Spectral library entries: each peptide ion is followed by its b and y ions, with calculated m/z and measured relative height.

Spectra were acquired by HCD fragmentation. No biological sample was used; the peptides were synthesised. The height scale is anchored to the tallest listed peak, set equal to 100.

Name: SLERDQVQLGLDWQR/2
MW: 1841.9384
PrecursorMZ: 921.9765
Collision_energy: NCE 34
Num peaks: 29
175.119 40 y1
201.123 11 b2
303.178 7 y2
330.166 4 b3
444.240 2 y7²⁺
478.743 2 b8²⁺
486.267 6 b4
489.257 100 y3
563.796 1 b10²⁺
601.294 26 b5
604.284 7 y4
717.368 3 y5
729.353 6 b6
757.397 17 y12²⁺
774.389 20 y6
821.918 3 y13²⁺
828.421 9 b7
887.473 12 y7
956.480 12 b8
1015.532 12 y8
1069.564 7 b9
1114.600 10 y9
1126.585 6 b10
1239.669 5 b11
1242.659 13 y10
1354.696 60 b12
1357.686 8 y11
1540.775 3 b13
1668.834 4 b14

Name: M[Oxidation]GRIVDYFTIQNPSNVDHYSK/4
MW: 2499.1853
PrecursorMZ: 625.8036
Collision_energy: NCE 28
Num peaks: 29
147.113 14 y1
234.145 10 y2
344.676 13 b6²⁺
397.208 9 y3
426.208 15 b7²⁺
467.897 4 y12³⁺
474.249 10 b4
499.742 10 b8²⁺
523.749 41 y9²⁺
534.267 16 y4
550.266 23 b9²⁺
573.318 12 b5
580.770 39 y10²⁺
644.799 28 y11²⁺
649.294 21 y5
688.345 93 b6
701.341 31 y12²⁺
748.362 19 y6
751.865 54 y13²⁺
825.400 31 y14²⁺
851.408 100 b7
862.405 23 y7
949.437 13 y8
998.476 22 b8
1046.490 65 y9
1099.524 15 b9
1160.533 19 y10
1212.608 5 b10
1288.592 5 y11

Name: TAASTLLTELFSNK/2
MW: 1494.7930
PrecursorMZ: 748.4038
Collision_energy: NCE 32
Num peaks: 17
147.113 26 y1
173.092 100 b2
244.129 42 b3
261.156 26 y2
331.161 13 b4
348.188 34 y3
495.256 32 y4
545.293 9 b6
608.340 29 y5
737.383 24 y6
759.425 8 b8
838.430 69 y7
951.515 73 y8
1064.599 29 y9
1165.646 21 y10
1252.678 26 y11
1323.715 23 y12

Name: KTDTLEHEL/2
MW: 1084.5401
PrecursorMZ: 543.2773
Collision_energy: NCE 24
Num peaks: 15
230.150 5 b2
261.145 8 y2
345.177 7 b3
398.203 16 y3
413.209 24 b7²⁺
446.225 1 b4
477.730 100 b8²⁺
527.246 7 y4
559.309 5 b5
640.330 5 y5
688.351 11 b6
741.378 10 y6
825.410 28 b7
856.405 20 y7
957.452 51 y8

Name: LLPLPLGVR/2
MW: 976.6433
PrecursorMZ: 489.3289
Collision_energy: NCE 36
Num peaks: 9
175.119 9 y1
227.175 9 b2
271.176 22 y5²⁺
324.228 2 b3
331.209 9 y3
444.293 7 y4
541.346 100 y5
654.430 7 y6
751.482 74 y7

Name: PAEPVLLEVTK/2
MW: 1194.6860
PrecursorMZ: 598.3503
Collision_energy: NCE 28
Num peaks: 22
147.113 6 y1
169.097 57 b2
248.160 8 y2
298.140 95 b3
347.229 5 y3
395.193 3 b4
401.258 1 y7²⁺
449.784 13 y8²⁺
476.271 12 y4
494.261 3 b5
514.305 3 y9²⁺
589.356 17 y5
607.345 5 b6
702.440 11 y6
720.429 3 b7
801.508 5 y7
849.472 3 b8
898.561 100 y8
948.540 2 b9
1027.603 27 y9
1049.588 1 b10
1098.641 17 y10